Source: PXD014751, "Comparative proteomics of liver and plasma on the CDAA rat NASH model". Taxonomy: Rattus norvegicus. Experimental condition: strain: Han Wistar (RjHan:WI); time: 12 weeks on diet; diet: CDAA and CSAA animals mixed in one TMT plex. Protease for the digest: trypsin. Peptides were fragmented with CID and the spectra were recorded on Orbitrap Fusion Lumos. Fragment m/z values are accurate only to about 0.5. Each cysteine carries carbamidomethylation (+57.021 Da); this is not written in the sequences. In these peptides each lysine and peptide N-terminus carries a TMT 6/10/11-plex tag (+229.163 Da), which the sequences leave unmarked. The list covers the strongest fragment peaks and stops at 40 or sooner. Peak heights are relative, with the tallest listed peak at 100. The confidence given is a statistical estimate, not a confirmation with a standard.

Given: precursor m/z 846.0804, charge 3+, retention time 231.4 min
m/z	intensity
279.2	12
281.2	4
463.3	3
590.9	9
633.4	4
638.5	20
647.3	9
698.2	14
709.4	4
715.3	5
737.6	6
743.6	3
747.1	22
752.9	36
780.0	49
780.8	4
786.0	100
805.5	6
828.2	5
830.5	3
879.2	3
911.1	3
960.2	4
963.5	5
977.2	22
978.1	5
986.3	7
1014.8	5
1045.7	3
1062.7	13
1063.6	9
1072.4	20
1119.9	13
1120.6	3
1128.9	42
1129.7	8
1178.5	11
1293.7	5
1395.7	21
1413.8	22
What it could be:
1. SVTEFNGDTITNTM(ox)TLGDIVY (prob. 60%)
Neutral mass: 2535.219 Da
Fragment ions:
279.2	12	?
281.2	4	y2
463.3	3	?
590.9	9	b9++
633.4	4	?
638.5	20	b10-H2O++
647.3	9	b10++
698.2	14	b11++
709.4	4	?
715.3	5	?
737.6	6	?
743.6	3	?
747.1	22	?
752.9	36	?
780.0	49	y7
780.8	4	?
786.0	100	?
805.5	6	b13++
828.2	5	?
830.5	3	?
879.2	3	?
911.1	3	?
960.2	4	?
963.5	5	?
977.2	22	b16-H2O++
978.1	5	?
986.3	7	b16++
1014.8	5	b17++
1045.7	3	?
1062.7	13	b8-NH3 or b18-H2O++
1063.6	9	?
1072.4	20	b18++
1119.9	13	b19-H2O++
1120.6	3	?
1128.9	42	b19++
1129.7	8	?
1178.5	11	b20++
1293.7	5	b10
1395.7	21	?
1413.8	22	?